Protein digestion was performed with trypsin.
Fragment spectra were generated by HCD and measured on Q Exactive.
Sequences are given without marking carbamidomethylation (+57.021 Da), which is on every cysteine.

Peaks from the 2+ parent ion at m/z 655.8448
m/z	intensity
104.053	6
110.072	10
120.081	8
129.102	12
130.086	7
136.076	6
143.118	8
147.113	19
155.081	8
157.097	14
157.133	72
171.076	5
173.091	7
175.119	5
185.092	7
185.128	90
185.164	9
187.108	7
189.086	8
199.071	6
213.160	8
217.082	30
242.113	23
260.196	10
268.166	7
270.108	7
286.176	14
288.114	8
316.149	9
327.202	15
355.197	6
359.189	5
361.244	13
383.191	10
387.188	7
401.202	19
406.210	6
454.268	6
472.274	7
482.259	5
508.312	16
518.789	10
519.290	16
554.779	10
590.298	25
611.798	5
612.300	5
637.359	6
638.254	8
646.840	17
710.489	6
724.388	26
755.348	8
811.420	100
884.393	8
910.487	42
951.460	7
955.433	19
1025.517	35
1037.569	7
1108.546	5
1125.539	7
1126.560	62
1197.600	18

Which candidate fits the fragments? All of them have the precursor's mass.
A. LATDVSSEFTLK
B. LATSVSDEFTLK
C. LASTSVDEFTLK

Answer: A
Count of matched b and y ions: 15 for A, 11 for B and 8 for C.

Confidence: 99%
Identified fragments: 147.113 y1, 260.196 y2, 361.244 y3, 508.312 y4, 637.359 y5, 724.388 y6, 811.420 y7, 406.210 y7^2+, 910.487 y8, 1025.517 y9, 1126.560 y10, 1197.600 y11, 185.128 b2, 286.176 b3, 401.202 b4, 129.102 y1-H2O, 130.086 y1-NH3, 1108.546 y10-H2O, 554.779 y10-H2O^2+, 590.298 y11-H2O^2+, 268.166 b3-H2O, 383.191 b4-H2O, 482.259 b5-H2O, 157.133 a2, 646.840 parent-H2O^2+, 155.081 internal AT-H2O, 173.091 internal AT, 187.108 internal VS, 189.086 internal TD-CO, 199.071 internal TD-H2O, 217.082 internal TD, 316.149 internal TDV, 387.188 internal ATDV, 120.081 F immonium